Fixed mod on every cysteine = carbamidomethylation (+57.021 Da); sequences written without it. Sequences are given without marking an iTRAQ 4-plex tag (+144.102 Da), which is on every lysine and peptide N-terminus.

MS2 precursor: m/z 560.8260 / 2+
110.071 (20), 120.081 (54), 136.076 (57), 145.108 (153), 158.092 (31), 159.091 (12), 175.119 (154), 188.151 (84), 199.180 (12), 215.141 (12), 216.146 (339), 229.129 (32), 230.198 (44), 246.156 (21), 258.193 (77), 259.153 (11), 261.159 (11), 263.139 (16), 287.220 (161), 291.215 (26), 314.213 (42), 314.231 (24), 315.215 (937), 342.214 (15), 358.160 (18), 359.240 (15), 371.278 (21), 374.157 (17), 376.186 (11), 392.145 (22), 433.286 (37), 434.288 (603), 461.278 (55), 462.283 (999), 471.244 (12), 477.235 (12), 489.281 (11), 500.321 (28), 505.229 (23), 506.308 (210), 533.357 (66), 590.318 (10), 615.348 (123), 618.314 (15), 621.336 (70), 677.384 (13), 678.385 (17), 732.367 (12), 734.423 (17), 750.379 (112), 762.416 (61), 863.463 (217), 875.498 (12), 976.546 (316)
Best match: LIEDFLAR
Certainty: 0.99
Modified residues: only the fixed ones
Molecular formula: C49[13C]3H85N12[15N]O14
Precursor error: -3.2 ppm
Bonds covered: 7 of 7
From protein: Trafficking protein particle complex subunit 3 (Trappc3, O55013)
Organism: Mus musculus
Measured neutral mass: 1119.637 Da
Ions assigned: imm. F = 120.081 | cleaved tag = 145.108 | y1-NH3 = 158.092 | y1 = 175.119 | y2-NH3 = 229.129 | a1 = 230.198 | y2 = 246.156 | b1 = 258.193 | y3-NH3 = 342.214 | IED internal = 358.160 | y3 = 359.240 | b2 = 371.278 | DFL internal = 376.186 | EDF internal = 392.145 | y4-NH3 = 489.281 | b3 = 500.321 | IEDF internal = 505.229 | y4 = 506.308 | b4 = 615.348 | y5 = 621.336 | y6-H2O = 732.367 | a5 = 734.423 | y6 = 750.379 | b5 = 762.416 | y7 = 863.463 | b6 = 875.498

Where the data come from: Taxonomy: Mus musculus. Sample details: material: sperm; itraq mix: Cmtm4 knockout and wild type. Proteolysis was carried out with trypsin. Instrument of acquisition: Q Exactive.